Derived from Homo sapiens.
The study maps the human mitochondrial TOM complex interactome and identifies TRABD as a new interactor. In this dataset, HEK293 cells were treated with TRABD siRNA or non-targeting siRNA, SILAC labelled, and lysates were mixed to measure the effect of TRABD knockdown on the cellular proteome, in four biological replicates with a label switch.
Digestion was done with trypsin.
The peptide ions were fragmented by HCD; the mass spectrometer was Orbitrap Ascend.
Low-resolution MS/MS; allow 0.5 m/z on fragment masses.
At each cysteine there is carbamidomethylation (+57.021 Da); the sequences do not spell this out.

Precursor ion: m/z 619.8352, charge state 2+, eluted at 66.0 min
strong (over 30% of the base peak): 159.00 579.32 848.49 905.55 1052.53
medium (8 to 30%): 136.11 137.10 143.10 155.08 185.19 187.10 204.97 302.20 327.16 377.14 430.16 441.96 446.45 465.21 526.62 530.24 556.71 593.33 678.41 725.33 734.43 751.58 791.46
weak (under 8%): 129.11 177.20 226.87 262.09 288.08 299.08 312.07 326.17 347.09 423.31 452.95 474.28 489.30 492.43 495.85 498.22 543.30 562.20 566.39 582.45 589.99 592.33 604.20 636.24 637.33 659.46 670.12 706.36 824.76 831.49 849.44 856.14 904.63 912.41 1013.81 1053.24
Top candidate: SVFGGLVNYFK[+8.0142]
Estimated probability: 0.99
Modified residues: a heavy SILAC label on K11
Error: -2.3 ppm
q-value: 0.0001
Protein: Synaptosomal-associated protein 29 (SNAP29, O95721)
Neutral mass: 1237.656 Da
Residues the ladder does not order: S1-V2
Matched peaks: 136.11 (imm. Y), 155.08 (y1), 159.00 (a2), 187.10 (b2), 302.20 (y2), 430.16 (b5-H2O), 465.21 (y3), 543.30 (b6-H2O), 562.20 (y4-NH3), 579.32 (y4), 678.41 (y5), 791.46 (y6), 831.49 (y7-NH3), 848.49 (y7), 849.44 (y7 isotope), 905.55 (y8), 1052.53 (y9)